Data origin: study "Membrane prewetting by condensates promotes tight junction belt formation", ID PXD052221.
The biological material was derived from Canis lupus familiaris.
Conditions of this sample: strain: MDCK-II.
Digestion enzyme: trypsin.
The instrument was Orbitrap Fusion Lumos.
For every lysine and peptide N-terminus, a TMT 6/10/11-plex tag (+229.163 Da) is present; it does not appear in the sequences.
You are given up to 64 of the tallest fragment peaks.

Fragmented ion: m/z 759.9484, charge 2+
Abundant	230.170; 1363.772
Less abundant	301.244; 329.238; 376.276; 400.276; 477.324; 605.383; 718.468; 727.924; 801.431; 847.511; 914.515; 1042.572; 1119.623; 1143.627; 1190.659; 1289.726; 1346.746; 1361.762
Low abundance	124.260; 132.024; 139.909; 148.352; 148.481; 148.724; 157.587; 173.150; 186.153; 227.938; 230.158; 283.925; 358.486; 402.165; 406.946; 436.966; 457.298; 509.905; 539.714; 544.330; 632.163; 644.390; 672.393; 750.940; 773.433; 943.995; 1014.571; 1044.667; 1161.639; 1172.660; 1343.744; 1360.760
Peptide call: VAGSQELQTK (prob. 99%)
PTMs: only the fixed ones | Chemical formula: C60[13C]8H117N15[15N]2O21 | Precursor mass error: +0.2 ppm | Backbone bonds with an ion: 9 of 9 | Neutral mass: 1517.882 Da | Order not shown by the fragments: none
Peak labels:
230.170 cleaved tag
301.244 a1
329.238 b1
376.276 y1
400.276 b2
402.165 internal GSQE
457.298 b3
477.324 y2
544.330 b4
605.383 y3
644.390 a5
672.393 b5
718.468 y4
750.940 prec-H2O++
773.433 a6
801.431 b6
847.511 y5
914.515 b7
1042.572 b8
1119.623 y8
1143.627 b9
1190.659 y9